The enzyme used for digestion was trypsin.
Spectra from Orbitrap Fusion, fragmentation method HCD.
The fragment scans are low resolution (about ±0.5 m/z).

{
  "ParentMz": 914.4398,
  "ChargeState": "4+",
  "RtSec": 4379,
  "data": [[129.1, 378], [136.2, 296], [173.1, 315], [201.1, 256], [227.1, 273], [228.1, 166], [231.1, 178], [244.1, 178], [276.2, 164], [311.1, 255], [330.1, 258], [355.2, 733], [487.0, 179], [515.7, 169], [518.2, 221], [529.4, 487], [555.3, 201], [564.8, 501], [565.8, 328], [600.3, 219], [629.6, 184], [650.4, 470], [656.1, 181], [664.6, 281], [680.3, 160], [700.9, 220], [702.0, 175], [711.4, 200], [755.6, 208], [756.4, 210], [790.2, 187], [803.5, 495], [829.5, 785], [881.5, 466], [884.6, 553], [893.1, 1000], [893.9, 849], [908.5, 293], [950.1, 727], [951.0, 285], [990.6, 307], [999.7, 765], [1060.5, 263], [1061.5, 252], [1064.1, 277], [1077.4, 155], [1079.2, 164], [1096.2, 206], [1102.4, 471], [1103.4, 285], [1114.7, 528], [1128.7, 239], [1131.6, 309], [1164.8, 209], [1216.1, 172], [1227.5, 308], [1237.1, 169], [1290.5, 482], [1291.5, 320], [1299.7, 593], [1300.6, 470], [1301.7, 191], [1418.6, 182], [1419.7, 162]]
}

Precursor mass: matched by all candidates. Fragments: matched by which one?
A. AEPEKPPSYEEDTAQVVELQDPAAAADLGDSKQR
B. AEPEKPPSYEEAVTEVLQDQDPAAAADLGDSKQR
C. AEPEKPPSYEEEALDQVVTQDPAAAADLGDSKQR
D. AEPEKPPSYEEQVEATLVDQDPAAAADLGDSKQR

It is B, AEPEKPPSYEEAVTEVLQDQDPAAAADLGDSKQR. Matched b and y fragment ions: 17 for A, 22 for B, 16 for C and 19 for D.

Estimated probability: 0.99
Explained peaks:
y(4): 518.2
y(7): 803.5
y(10): 1060.5
y(11): 1131.6
y(13): 1299.7
y(13)++: 650.4
y(18)++: 950.1
y(20)++: 1064.1
y(21)++: 1114.7
b(2): 201.1
b(5): 555.3
b(10): 1128.7
b(10)++: 564.8
b(11)++: 629.6
b(22)++: 1227.5
a(2): 173.1
b(15)++ or y(16)++: 829.5
b(18)-H2O++ or y(19)-H2O++: 990.6
Y immonium: 136.2
y(13) iso1: 1300.6